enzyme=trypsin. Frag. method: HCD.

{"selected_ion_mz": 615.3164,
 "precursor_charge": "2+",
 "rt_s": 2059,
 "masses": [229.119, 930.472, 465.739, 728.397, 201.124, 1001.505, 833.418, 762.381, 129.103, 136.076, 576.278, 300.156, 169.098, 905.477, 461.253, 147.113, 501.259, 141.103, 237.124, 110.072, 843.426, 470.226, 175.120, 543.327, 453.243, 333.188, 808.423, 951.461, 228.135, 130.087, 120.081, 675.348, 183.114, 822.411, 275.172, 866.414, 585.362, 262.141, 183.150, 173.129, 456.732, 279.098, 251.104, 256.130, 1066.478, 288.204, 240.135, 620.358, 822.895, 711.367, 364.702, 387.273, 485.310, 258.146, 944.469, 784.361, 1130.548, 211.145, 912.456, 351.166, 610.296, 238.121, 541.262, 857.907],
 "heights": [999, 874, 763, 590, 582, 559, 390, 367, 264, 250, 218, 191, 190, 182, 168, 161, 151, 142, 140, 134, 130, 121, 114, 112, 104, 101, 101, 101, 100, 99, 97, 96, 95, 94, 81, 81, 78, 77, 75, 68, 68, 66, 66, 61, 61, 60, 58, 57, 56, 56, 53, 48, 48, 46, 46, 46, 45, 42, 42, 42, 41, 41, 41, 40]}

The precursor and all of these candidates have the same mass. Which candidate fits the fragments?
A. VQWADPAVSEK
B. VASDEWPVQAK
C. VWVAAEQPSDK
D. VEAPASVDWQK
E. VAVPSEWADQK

Option D: VEAPASVDWQK.

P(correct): 99%
Fragment ions: 129.103 [y1-H2O], 130.087 [y1-NH3], 141.103 [int(AP-CO)], 147.113 [y1], 169.098 [int(AP)], 201.124 [a2], 229.119 [b2], 238.121 [int(PAS-H2O)], 240.135 [int(APA)], 256.130 [int(PAS)], 258.146 [y2-NH3], 275.172 [y2], 300.156 [b3], 456.732 [y8-H2O^2], 461.253 [y3], 465.739 [y8^2], 470.226 [int(PASVD)], 501.259 [y9^2], 576.278 [y4], 675.348 [y5], 762.381 [y6], 833.418 [y7], 912.456 [y8-H2O], 930.472 [y8], 1001.505 [y9], 1066.478 [b10-NH3], 1130.548 [y10]